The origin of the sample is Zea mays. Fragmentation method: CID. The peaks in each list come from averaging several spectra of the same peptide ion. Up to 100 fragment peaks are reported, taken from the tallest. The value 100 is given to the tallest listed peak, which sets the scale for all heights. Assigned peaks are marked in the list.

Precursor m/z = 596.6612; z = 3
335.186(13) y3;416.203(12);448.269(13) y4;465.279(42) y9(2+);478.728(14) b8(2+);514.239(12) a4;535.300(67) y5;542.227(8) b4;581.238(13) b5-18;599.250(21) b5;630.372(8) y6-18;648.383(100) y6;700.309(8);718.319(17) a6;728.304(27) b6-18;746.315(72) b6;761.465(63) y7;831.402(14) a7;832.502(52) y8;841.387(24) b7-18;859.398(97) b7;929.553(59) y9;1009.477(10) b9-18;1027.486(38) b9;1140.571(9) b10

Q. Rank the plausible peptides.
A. EFQHGFLPAILSLSTK (firm, 99%)

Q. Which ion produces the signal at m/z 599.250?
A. Ion: b5. m/z: 599.250. Corresponds to the first 5 residues (EFQHG), charge 1+.

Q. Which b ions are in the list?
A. b4, b5, b6, b7, b8, b9 and b10.